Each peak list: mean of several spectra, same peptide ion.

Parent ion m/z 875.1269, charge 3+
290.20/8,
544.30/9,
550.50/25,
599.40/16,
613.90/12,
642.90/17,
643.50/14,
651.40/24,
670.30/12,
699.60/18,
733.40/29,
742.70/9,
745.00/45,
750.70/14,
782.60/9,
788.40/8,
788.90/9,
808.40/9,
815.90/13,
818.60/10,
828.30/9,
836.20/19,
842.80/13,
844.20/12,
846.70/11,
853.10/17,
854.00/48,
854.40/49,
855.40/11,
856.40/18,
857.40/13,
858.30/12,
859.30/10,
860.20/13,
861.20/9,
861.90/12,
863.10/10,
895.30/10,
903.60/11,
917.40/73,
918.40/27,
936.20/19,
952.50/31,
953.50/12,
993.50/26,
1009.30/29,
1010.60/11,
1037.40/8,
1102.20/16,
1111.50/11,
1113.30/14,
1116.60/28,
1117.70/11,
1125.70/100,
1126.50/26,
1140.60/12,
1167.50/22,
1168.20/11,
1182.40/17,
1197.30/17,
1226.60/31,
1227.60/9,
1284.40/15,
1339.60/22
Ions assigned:
| m/z | ion |
|---|---|
| 290.20 | y_2 |
| 651.40 | y_5 |
| 936.20 | y_8 |
| 993.50 | y_9 |
| 1140.60 | y_10 |
| 1197.30 | y_11 |
| 599.40 | y_11^2+ |
| 1284.40 | y_12 |
| 642.90 | y_12^2+ |
| 699.60 | y_13^2+ |
| 854.40 | y_16^2+ |
| 903.60 | y_17^2+ |
| 1125.70 | y_21^2+ |
| 1182.40 | y_22^2+ |
| 917.40 | b_8 |
| 1226.60 | b_11 |
| 1339.60 | b_12 |
| 670.30 | b_12^2+ |
| 742.70 | b_14^2+ |
| 815.90 | b_15^2+ |
| 1037.40 | b_20^2+ |
| 1167.50 | b_22^2+ |
| 733.40 | b_14-H2O^2+ |
| 1102.20 | b_21-H2O^2+ |
| 918.40 | b_8 iso1 |
| 1227.60 | b_11 iso1 |
Peptide candidates:
* FILPPSYVPVILSGM(ox)GGPMTFIDR: strong
* FILPPSYVPVILSGMGGPM(ox)TFIDR: very weak
The fragments leave the site open.
Calculated monoisotopic mass: 2622.3590 Da; Explained intensity: 51%; Source protein: UDP-glucuronosyltransferase 2B17 (Ugt2b17, P08542); Protein positions: 188-211; Order not shown by the fragments: F1-I2, P4-Y7, P9-I11, G17-M19, F21-I22, D23-R24

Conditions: organism=Rattus norvegicus. Precursor fragmentation: CID. Fragments were measured at unit resolution, so match them within 0.5 m/z.